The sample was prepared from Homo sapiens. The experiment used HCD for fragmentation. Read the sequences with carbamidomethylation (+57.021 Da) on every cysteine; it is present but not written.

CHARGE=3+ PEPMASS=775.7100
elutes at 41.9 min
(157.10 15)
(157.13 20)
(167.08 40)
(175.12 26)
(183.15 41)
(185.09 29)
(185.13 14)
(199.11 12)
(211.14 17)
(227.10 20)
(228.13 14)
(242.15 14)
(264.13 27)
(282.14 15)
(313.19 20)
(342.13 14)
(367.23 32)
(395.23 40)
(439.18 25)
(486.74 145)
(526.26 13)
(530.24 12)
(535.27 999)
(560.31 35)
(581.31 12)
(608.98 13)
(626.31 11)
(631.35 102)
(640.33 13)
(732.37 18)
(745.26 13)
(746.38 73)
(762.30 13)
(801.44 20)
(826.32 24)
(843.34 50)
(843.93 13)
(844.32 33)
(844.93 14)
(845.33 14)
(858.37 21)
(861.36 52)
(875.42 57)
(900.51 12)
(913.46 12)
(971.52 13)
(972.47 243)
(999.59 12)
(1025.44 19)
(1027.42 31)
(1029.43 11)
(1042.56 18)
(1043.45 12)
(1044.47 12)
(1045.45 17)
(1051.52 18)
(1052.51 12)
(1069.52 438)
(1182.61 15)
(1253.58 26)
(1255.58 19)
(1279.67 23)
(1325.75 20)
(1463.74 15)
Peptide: LQNCCSVPSPLPPEDAGTGGLR (confidence 90%)
Formula: C96H157N29O34S2; Mass error: +8.3 ppm; Explained intensity: 80%; Protein match: Phostensin (PPP1R18, Q6NYC8); Location: 393-414; Precursor neutral mass: 2324.108 Da; Residues whose order the peaks leave open: L1-Q2, N3-V7, P8-S9, G17-L21
Peak labels: y11²⁺ 535.27, y11 1069.52, y10 972.47, y10²⁺ 486.74, y7 631.35, y8 746.38, y9 875.42, internal-PL-CO 183.15, internal-PSPL 395.23, internal-PS-H2O 167.08, y6 560.31, internal-PS 185.09, internal-PSP-H2O 264.13, y1 175.12, internal-PPED 439.18, y13 1279.67, internal-PE 227.10, y11-H2O 1051.52, y15²⁺ 732.37, internal-PL 211.14, y15 1463.74, internal-PS-CO 157.10, internal-PSP 282.14, y12 1182.61, internal-PED 342.13, b2 242.15, internal-GGL 228.13, b7-NH3 845.33, y11-H2O²⁺ 526.26, y11-NH3 1052.51, internal-PE-CO 199.11